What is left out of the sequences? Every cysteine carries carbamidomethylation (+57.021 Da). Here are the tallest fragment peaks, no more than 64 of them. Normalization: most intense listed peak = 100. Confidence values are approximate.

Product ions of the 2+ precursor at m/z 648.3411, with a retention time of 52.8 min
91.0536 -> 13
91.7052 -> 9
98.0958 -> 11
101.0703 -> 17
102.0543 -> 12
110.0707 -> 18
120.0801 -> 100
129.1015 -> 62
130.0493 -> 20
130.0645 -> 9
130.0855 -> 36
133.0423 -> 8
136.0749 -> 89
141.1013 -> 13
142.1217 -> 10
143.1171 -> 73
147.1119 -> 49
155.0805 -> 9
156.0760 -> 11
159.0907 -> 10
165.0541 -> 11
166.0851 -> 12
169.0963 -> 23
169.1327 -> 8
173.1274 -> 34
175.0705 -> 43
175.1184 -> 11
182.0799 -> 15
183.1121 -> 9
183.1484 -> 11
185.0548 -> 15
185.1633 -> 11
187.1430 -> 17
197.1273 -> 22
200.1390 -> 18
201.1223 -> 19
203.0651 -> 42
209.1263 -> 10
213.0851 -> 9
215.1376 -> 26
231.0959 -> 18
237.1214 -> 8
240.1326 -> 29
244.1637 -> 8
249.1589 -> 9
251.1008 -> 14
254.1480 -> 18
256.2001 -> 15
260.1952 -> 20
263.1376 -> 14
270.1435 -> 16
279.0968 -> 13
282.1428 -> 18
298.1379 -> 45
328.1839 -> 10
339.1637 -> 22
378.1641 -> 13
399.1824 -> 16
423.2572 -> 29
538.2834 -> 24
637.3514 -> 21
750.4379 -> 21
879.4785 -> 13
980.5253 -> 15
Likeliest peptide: DSLTELVDYLK, probability 0.99
Mods: none; Monoisotopic mass: 1294.6656 Da; Error: +1.5 ppm; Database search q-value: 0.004; Termini: one end was not made by the enzyme
Labelled peaks: immonium E (102.05), y1-H2O (129.10), y1-NH3 (130.09), immonium Y (136.07), y1 (147.11), a2 (175.07), b2-H2O (185.05), b2 (203.07), y2 (260.20), b3-H2O (298.14), internal LVD (328.18), internal VDY (378.16), b4-H2O (399.18), y3 (423.26), y4 (538.28), y5 (637.35), y6 (750.44), y7 (879.48), y8 (980.53)

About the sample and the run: Enzymatic digestion was performed using trypsin. Precursors were fragmented using HCD.